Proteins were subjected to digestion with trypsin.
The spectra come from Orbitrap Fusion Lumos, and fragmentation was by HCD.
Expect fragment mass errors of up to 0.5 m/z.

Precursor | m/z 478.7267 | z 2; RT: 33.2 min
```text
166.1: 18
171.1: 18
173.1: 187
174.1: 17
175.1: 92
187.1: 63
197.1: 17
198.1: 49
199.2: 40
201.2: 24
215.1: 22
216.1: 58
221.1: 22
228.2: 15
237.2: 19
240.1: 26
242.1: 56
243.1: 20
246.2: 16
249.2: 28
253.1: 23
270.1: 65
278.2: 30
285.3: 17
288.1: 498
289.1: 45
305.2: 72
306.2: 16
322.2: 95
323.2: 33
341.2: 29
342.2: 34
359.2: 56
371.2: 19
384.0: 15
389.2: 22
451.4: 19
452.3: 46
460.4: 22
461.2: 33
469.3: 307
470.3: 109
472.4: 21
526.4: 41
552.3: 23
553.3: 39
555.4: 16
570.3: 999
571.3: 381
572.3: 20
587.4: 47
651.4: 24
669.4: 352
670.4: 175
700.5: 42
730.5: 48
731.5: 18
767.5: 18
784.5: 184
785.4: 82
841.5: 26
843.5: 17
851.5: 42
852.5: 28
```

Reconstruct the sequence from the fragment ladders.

A precursor at m/z 478.7267 with charge 2+ means a neutral mass of 955.439 Da.

y ions: C-terminus first, starting mass water plus a proton (19.018):
y1 175.1: +156.1 = R
y2 322.2: +147.1 = F
y3 469.3: +147.1 = F
y4 570.3: +101.0 = T
y5 669.4: +99.1 = V
y6 784.5: +115.1 = D
y7 841.5: +57.0 = G
Taking the last y ion from MH+ leaves 114.9 = D

From the N-terminus, the b series, with one proton (1.007) as its origin:
b2 173.1: +172.1 = possibly A + T, or D + G
b3 288.1: +115.0 = D

The sequence assigned to this spectrum is DGDVTFFR, and its computed mass is 955.440 Da.

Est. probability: 0.99
Marked peaks: {"b2": 173.1, "y1": 175.1, "b3-H2O": 270.1, "b3": 288.1, "y2-NH3": 305.2, "y2": 322.2, "a4": 359.2, "y3-NH3": 452.3, "y3": 469.3, "y3 M+1": 470.3, "y4-H2O": 552.3, "y4-NH3": 553.3, "y4": 570.3, "y4 M+1": 571.3, "y5-H2O": 651.4, "y5": 669.4, "y5 M+1": 670.4, "y6": 784.5, "y6 M+1": 785.4, "y7": 841.5}